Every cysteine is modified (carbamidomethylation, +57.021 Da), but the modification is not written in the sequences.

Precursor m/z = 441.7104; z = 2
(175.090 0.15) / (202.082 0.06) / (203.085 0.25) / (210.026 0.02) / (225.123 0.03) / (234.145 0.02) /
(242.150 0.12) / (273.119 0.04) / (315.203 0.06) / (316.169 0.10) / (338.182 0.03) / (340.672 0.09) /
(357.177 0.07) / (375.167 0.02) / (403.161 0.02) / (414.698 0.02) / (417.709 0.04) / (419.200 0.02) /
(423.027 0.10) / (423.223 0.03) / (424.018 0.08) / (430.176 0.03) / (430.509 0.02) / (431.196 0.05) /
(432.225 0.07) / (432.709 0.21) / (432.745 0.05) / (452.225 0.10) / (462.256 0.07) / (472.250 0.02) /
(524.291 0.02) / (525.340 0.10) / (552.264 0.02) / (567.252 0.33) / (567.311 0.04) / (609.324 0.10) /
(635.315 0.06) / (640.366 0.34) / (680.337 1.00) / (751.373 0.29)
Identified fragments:
| m/z | ion |
|---|---|
| 338.182 | y2 |
| 452.225 | y3 |
| 567.252 | y4 |
| 680.337 | y5 |
| 340.672 | y5^2 |
| 751.373 | y6 |
| 203.085 | b2 |
| 316.169 | b3 |
| 431.196 | b4 |
| 175.090 | a2 |
| 432.709 | prec-H2O^2 |
Best match: MALDNYR - 99%
Mods: none | Formula: C37H59N11O12S | Theoretical neutral mass: 881.4065 Da | Error: -0.3 ppm | Explained intensity: 60% | Neutral mass: 881.406 Da | Order taken from the database: Y6-R7

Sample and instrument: The sample was prepared from Staphylococcus aureus. Recorded for this sample: strain: USA300 JE2; material: cells; medium: tryptic soy agar with 100 mM MgCl2; time: 24 h growth; extract: streptavidin enrichment of probe-labelled proteins. Proteins were digested with trypsin. The mass spectrometer used was LTQ Orbitrap, with CID as the fragmentation method.